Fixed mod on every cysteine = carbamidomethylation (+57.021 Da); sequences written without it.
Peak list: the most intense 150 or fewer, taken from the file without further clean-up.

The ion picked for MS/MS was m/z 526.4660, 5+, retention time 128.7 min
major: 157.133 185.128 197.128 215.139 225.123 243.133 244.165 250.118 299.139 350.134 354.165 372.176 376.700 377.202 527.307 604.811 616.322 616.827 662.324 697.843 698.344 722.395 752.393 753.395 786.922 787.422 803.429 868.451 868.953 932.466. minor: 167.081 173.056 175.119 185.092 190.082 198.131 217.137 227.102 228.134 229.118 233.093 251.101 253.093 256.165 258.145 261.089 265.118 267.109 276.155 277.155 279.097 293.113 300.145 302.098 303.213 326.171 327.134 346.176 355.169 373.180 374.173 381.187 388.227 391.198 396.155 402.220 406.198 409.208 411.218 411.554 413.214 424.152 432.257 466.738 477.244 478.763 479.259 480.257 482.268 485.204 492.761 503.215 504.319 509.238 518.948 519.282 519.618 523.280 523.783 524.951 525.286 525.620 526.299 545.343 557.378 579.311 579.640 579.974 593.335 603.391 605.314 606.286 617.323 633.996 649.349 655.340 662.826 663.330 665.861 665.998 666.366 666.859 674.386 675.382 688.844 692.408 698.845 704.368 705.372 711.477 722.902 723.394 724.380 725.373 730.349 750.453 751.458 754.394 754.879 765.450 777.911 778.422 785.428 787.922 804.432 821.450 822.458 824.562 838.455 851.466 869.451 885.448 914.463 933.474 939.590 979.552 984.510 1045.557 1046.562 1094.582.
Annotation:
752.393 → y6
376.700 → y6 2+
354.165 → b3-H2O
372.176 → b3
753.395 → y6 iso1
786.922 → y13 2+
616.322 → y10 2+
215.139 → a2
787.422 → y13 2+ iso1
722.395 → y12 2+
225.123 → b2-H2O
868.451 → y14 2+
243.133 → b2
868.953 → y14 2+ iso1
377.202 → y6 2+ iso1
616.827 → y10 2+ iso1
413.214 → y3
666.366 → y11 2+ iso1
665.861 → y11 2+
722.902 → y12 2+ iso1
754.394 → y6 iso2
787.922 → y13 2+ iso2
509.238 → int(EIHE)
485.204 → b4-H2O
503.215 → b4
869.451 → y14 2+ iso2
777.911 → y13-H2O 2+
326.171 → int(VPE)
655.340 → y5
480.257 → int(VHDK)
851.466 → y7
391.198 → int(LNY)
276.155 → y2
381.187 → int(HDK)
411.218 → y10 3+
606.286 → int(PEIHE)
617.323 → y10 2+ iso2
479.259 → int(ELVH)
1094.582 → y9
258.145 → y2-H2O
374.173 → int(LEM)
477.244 → int(PEIH)
979.552 → y8
355.169 → b3-H2O iso1
373.180 → b3 iso1
406.198 → int(YEL)
730.349 → b6
411.554 → y10 3+ iso1
Proposed peptide: ELEMLNYYELVHDKVPEIHEK (99%)
Elemental formula: C119H182N28O37S | Calculated monoisotopic mass: 2627.2941 Da | Explained intensity: 39% | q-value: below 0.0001 | Taxon: Aquifex aeolicus | Residues the ladder does not order: E1-L2, L5-N6, E17-I18, E20-K21

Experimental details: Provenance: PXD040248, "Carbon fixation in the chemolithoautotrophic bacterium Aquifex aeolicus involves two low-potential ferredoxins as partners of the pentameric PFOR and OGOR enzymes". Sample: Aquifex aeolicus. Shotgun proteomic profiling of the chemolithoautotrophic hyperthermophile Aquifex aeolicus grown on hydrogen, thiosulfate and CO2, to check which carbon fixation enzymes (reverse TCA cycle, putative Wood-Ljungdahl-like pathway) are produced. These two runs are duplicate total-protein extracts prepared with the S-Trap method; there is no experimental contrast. Conditions of this sample: strain: VF5; material: cells; medium: SME mineral medium with thiosulfate under H2/CO2; time: late exponential phase; extract: total protein extract (5% SDS), S-Trap digestion. Proteins were proteolysed with trypsin. Instrument used: Q Exactive. Fragmentation used: HCD.